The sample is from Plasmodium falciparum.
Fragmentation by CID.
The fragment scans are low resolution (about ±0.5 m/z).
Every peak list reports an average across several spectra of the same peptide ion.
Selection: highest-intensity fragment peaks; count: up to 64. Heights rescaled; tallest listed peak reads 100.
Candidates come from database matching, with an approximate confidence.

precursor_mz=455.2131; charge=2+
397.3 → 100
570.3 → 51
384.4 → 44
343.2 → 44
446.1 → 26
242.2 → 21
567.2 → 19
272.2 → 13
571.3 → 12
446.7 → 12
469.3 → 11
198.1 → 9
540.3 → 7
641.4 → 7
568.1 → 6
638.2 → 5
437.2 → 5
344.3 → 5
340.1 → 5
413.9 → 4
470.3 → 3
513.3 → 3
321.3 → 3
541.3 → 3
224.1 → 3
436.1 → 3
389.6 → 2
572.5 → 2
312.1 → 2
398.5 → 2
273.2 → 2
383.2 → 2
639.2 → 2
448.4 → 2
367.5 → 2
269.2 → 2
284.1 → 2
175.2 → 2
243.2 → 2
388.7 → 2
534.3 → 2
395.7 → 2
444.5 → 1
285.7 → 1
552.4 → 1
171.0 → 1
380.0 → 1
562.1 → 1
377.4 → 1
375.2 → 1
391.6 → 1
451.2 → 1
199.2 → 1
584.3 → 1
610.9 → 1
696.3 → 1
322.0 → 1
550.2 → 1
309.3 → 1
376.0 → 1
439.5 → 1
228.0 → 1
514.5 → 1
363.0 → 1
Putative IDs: {"S[Phospho]TAGK[Acetyl]APR": "75%", "ST[Phospho]AGK[Acetyl]APR": "25%"}
Localization is not certain.
Matched peaks (first sequence): 242.2 = b3-H3PO4 | 272.2 = y2 | 312.1 = a3 | 321.3 = y6^2 | 340.1 = b3 | 343.2 = y3 | 446.1 = precursor-H2O^2 | 469.3 = b5-H3PO4 | 470.3 = b5-H3PO4 iso1 | 513.3 = y4 | 514.5 = y4 iso1 | 540.3 = b6-H3PO4 | 541.3 = b6-H3PO4 iso1 | 567.2 = b5 | 568.1 = b5 iso1 | 570.3 = y5 | 571.3 = y5 iso1 | 638.2 = b6 | 639.2 = b6 iso1 | 641.4 = y6